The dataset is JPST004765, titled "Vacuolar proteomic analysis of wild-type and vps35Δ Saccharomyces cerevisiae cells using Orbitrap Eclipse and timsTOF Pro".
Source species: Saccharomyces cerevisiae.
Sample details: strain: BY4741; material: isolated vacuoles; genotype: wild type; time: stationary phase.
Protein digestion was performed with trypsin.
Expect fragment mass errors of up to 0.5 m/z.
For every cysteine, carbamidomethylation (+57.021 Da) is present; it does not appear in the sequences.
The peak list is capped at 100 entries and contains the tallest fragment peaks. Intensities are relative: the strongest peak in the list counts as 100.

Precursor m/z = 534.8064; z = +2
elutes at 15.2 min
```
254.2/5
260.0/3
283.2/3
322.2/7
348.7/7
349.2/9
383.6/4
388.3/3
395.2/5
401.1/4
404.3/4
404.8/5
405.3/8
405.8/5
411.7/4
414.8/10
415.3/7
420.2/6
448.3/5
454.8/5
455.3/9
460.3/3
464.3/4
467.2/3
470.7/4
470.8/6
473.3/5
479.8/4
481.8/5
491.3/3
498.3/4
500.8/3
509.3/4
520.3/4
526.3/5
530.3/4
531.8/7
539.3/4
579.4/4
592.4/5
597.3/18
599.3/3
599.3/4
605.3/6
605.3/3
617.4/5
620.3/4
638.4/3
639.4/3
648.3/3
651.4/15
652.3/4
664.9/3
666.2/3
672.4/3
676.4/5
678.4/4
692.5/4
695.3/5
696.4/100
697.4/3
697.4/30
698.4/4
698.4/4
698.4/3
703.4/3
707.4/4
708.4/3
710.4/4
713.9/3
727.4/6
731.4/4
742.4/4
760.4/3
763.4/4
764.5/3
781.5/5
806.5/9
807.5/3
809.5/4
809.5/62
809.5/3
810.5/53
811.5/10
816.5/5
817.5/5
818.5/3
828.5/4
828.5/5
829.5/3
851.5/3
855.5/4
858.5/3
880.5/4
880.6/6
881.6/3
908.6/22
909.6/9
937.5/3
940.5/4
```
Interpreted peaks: 254.2: b2, 498.3: b4, 597.3: b5, 696.4: b6, 809.5: b7, 908.6: b8, 579.4: b5-H2O, 678.4: b6-H2O, 697.4: b6 isotope, 909.6: b8 isotope
Peptide: RPEDVVIVAA - near certain
PTMs: none
Chemical formula: C47H81N13O15
Monoisotopic mass: 1067.5975 Da
Mass error: +0.7 ppm
Bond coverage: 6 of 9
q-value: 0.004
Protein's organism: Saccharomyces cerevisiae
Measured neutral mass: 1067.598 Da